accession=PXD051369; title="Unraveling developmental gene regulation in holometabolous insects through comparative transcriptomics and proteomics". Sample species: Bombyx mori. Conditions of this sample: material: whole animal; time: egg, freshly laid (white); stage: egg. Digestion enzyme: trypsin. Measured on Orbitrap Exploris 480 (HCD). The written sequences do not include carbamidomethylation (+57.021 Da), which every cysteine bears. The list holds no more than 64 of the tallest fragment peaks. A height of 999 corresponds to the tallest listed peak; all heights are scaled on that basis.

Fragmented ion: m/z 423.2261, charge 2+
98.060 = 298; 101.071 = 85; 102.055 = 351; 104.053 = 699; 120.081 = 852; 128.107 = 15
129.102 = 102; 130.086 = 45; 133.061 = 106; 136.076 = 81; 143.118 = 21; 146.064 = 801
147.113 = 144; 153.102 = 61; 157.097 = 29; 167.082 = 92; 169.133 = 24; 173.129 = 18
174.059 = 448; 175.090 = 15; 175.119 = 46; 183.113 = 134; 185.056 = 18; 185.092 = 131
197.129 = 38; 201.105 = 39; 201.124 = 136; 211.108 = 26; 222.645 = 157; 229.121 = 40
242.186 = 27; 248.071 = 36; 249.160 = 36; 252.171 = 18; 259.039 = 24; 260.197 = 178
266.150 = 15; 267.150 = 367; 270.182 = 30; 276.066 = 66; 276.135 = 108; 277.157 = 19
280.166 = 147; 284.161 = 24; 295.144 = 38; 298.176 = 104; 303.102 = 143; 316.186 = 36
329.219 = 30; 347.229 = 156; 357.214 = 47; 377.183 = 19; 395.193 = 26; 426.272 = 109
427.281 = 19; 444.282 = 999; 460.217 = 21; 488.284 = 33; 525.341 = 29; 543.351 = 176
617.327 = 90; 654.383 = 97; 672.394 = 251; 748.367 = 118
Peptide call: [Acetyl]-MEVPSLK
Estimated confidence: 99%
Molecular formula: C37H64N8O12S; Error: +1.4 ppm; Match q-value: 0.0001; From protein: 3DE-3beta-reductase (101735876, A0A1B2G267); Protein positions: 21-27; Protein's organism: Bombyx mori; Measured neutral mass: 844.438 Da; Stretches of unproven order: none
Assignments:
- 147.113: y1
- 260.197: y2
- 347.229: y3
- 444.282: y4
- 222.645: y4 2+
- 543.351: y5
- 672.394: y6
- 174.059: b1
- 303.102: b2
- 129.102: y1-H2O
- 130.086: y1-NH3
- 242.186: y2-H2O
- 329.219: y3-H2O
- 426.272: y4-H2O
- 525.341: y5-H2O
- 654.383: y6-H2O
- 146.064: a1
- 157.097: PS-CO internal
- 167.082: PS-H2O internal
- 169.133: VP-CO internal
- 173.129: SL-CO internal
- 183.113: SL-H2O internal
- 185.092: PS internal
- 197.129: VP internal
- 201.124: SL internal
- 211.108: EV-H2O internal
- 229.121: EV internal
- 266.150: VPS-H2O internal
- 280.166: PSL-H2O internal
- 284.161: VPS internal
- 298.176: PSL internal
- 102.055: immonium E
- 104.053: immonium M